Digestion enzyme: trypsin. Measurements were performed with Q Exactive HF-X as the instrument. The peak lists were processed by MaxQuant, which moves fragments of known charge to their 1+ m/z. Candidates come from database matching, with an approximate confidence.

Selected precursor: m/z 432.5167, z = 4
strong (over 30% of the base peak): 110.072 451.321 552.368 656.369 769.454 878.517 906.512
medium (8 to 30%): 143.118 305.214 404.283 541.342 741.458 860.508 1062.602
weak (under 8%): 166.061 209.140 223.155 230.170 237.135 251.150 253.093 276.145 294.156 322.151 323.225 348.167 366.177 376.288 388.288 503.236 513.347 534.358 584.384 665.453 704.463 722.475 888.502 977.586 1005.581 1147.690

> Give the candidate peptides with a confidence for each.
(+304.21)-VHDLHVGITK(+304.21), 99%

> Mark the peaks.
- immonium H, 110.072
- b3, 656.369
- a5, 878.517
- b4, 769.454
- b5, 906.512
- y1, 451.321
- y2, 552.368
- b1, 404.283
- b7, 1062.602
- a4, 741.458
- b2, 541.342
- tag ion, 305.214
- a1, 376.288
- int HDL, 366.177
- a6, 977.586
- int LH-28, 223.155
- y4, 722.475
- b5-18, 888.502
- int LH, 251.150
- int HD, 253.093
- a2, 513.347
- int HV-28, 209.140
- b6, 1005.581
- int HV, 237.135
- int HVG, 294.156
- y4-18, 704.463
- y3, 665.453
- y2-18, 534.358
- int HDLH, 503.236

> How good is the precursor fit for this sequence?
The calculated m/z is 432.5169, so the error is -0.6 ppm.

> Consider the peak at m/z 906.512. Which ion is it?
The peak at m/z 906.512 comes from b5, that is, the first 5 residues (VHDLH), charge 1+.